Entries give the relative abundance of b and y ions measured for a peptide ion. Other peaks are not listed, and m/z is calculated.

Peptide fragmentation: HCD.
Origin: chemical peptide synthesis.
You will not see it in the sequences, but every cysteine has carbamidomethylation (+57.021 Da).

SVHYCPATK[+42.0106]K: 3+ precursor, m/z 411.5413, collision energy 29
147.113(0.10)(y1+) 159.113(0.26)(y2++) 187.108(0.04)(b2+) 209.637(0.01)(y3++) 293.682(0.37)(y5++) 317.218(0.39)(y2+)
324.167(0.57)(b3+) 372.660(0.09)(b6++) 408.179(0.01)(b7++) 418.266(1.00)(y3+) 487.230(0.27)(b4+) 489.303(0.42)(y4+)
523.758(0.05)(y8++) 586.356(0.55)(y5+) 647.261(0.61)(b5+) 909.450(0.02)(y7+)

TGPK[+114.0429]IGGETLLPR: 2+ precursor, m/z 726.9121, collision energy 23
175.119(0.02)(y1+) 272.172(0.26)(y2+) 385.256(0.09)(y3+) 498.267(0.17)(b4+) 498.340(0.01)(y4+) 611.351(0.47)(b5+)
647.878(1.00)(y11++) 668.373(0.05)(b6+) 676.388(0.10)(y12++) 725.394(0.02)(b7+) 728.430(0.02)(y6+) 785.452(0.08)(y7+)
842.473(0.73)(y8+) 854.437(0.03)(b8+) 955.557(0.28)(y9+) 1068.568(0.08)(b10+) 1181.652(0.22)(b11+) 1197.695(0.03)(y10+)

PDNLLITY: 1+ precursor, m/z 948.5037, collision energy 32
213.087(0.12)(b2+) 283.129(0.03)(y2+) 327.130(0.85)(b3+) 440.214(1.00)(b4+) 553.298(0.59)(b5+) 666.382(0.09)(b6+)
767.430(0.02)(b7+)

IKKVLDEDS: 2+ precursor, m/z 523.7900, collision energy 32
106.050(0.59)(y1+) 221.077(0.77)(y2+) 242.186(0.28)(b2+) 349.234(0.14)(b6++) 350.119(0.08)(y3+) 370.281(0.13)(b3+)
413.755(0.10)(b7++) 465.146(0.12)(y4+) 467.248(0.33)(y8++) 469.350(0.46)(b4+) 471.269(0.85)(b8++) 578.230(0.14)(y5+)
582.434(0.32)(b5+) 677.299(0.07)(y6+) 697.461(0.26)(b6+) 805.394(1.00)(y7+) 826.503(0.24)(b7+) 933.489(0.73)(y8+)
941.530(0.15)(b8+)

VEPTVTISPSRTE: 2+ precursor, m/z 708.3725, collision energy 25
229.118(0.10)(b2+) 427.219(0.02)(b4+) 526.287(0.03)(b5+) 589.294(0.12)(y5+) 594.317(1.00)(y11++) 627.335(0.02)(b6+)
658.838(0.02)(y12++) 676.326(0.23)(y6+) 740.419(0.02)(b7+) 789.410(0.08)(y7+) 890.458(0.18)(y8+) 989.526(0.05)(y9+)
1090.574(0.02)(y10+) 1187.627(0.08)(y11+)

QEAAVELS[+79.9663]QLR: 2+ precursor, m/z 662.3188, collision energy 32
175.119(1.00)(y1+) 258.108(0.85)(b2+) 329.146(0.32)(b3+) 400.183(0.28)(b4+) 583.260(0.52)(y4+) 825.387(0.28)(y6+)
924.455(0.53)(y7+) 995.492(0.41)(y8+) 1066.529(0.39)(y9+)

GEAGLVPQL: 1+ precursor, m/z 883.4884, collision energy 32
187.071(0.02)(b2+) 258.108(0.06)(b3+) 260.160(0.08)(y2+) 315.130(0.05)(b4+) 357.213(1.00)(y3+) 428.214(0.15)(b5+)
456.282(0.05)(y4+) 527.282(0.06)(b6+)

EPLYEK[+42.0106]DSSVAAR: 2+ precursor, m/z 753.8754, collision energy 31
175.119(0.10)(y1+) 227.103(0.05)(b2+) 246.156(0.11)(y2+) 317.193(0.25)(y3+) 340.187(0.05)(b3+) 416.262(0.07)(y4+)
438.233(0.07)(y8++) 502.754(0.04)(y9++) 503.294(0.12)(y5+) 584.286(0.12)(y10++) 590.326(0.45)(y6+) 631.301(0.03)(b11++)
632.293(0.01)(b5+) 640.828(0.03)(y11++) 689.354(0.12)(y12++) 705.353(0.69)(y7+) 802.398(0.01)(b6+) 875.458(0.97)(y8+)
1004.501(1.00)(y9+) 1167.564(0.63)(y10+) 1280.648(0.22)(y11+)

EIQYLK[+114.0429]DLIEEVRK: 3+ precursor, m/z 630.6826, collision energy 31
147.113(0.05)(y1+) 303.214(0.03)(y2+) 330.687(0.05)(y5++) 371.193(0.08)(b3+) 387.229(0.08)(y6++) 402.282(0.09)(y3+)
443.771(0.06)(y7++) 501.285(0.09)(y8++) 531.325(0.18)(y4+) 622.354(0.44)(y9++) 660.367(0.65)(y5+) 678.896(0.53)(y10++)
760.428(1.00)(y11++) 773.452(0.30)(y6+) 824.457(0.45)(y12++) 886.536(0.09)(y7+) 889.478(0.04)(b6+) 1001.563(0.16)(y8+)